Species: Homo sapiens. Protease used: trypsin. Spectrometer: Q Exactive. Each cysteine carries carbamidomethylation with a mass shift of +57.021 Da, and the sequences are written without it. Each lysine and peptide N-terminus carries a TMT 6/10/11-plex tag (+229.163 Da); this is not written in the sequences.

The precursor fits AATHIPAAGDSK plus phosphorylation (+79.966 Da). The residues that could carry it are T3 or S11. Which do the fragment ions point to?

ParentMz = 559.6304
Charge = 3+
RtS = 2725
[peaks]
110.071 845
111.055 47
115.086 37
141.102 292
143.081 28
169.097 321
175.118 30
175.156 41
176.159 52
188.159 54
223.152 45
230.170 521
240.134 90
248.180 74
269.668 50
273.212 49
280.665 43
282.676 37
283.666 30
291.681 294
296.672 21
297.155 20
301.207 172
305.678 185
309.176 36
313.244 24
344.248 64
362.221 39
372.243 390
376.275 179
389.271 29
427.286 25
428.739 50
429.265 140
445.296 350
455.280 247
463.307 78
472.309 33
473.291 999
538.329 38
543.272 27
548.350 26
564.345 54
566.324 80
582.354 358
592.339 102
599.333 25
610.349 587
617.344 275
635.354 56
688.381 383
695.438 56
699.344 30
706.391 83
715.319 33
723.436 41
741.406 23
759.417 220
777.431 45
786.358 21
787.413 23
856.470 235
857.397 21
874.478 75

Judged by b4^2+ at 305.678, b3 at 473.291 and b4 at 610.349, the fit is to S11 and not to T3. The answer is S11, corresponding to AATHIPAAGDS[Phospho]K.

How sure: very strong
What each peak is: 376.275 [y1], 543.272 [y2], 715.319 [y4], 786.358 [y5], 857.397 [y6], 301.207 [b1], 372.243 [b2], 473.291 [b3], 610.349 [b4], 305.678 [b4^2+], 723.436 [b5], 362.221 [b5^2+], 223.152 [y2-H3PO4^2+], 280.665 [y3-H3PO4^2+], 617.344 [y4-H3PO4], 309.176 [y4-H3PO4^2+], 688.381 [y5-H3PO4], 759.417 [y6-H3PO4], 856.470 [y7-H3PO4], 428.739 [y7-H3PO4^2+], 455.280 [b3-H2O], 592.339 [b4-H2O], 296.672 [b4-H2O^2+], 273.212 [a1], 344.248 [a2], 445.296 [a3], 582.354 [a4], 695.438 [a5], 115.086 [internal AA-CO], 141.102 [internal PA-CO], 143.081 [internal AA], 169.097 [internal PA], 240.134 [internal PAA], 297.155 [internal PAAG], 110.071 [immonium H], 230.170 [cleaved tag]